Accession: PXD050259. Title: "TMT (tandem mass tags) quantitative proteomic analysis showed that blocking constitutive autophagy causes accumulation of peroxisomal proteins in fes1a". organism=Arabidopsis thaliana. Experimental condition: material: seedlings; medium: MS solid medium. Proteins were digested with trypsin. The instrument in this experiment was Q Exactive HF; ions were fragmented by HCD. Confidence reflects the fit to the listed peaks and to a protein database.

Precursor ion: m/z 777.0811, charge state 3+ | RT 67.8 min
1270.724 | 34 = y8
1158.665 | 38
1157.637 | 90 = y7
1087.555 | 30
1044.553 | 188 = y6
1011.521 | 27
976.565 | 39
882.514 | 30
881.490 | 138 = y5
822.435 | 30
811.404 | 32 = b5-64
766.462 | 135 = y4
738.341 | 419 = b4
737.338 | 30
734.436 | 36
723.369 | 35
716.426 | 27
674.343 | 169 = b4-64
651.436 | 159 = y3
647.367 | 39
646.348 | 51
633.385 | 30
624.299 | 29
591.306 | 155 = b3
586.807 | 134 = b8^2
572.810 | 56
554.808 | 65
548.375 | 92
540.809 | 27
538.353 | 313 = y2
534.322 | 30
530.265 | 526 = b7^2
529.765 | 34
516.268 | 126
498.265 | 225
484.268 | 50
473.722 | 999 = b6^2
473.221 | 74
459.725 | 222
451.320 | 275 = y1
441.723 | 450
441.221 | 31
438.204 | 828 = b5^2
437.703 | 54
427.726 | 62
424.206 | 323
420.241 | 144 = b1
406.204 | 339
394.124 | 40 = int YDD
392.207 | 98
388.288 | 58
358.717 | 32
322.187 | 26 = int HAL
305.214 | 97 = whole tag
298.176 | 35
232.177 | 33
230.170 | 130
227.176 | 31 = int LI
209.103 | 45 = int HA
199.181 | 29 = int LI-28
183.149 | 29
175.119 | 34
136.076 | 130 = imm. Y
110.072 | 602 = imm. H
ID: (+304.21)-DNGM(+15.99)HALIIYDDLSK(+304.21) - high
Mods: a TMTpro tag on the N-terminus, oxidation on M4 and a TMTpro tag on K15 | Elemental formula: C90[13C]14H167N21[15N]4O32S | Theoretical neutral mass: 2328.2281 Da | Precursor mass error: -2.8 ppm | Share of listed intensity explained: 64% | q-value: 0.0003 | Residues the ladder does not order: N2-G3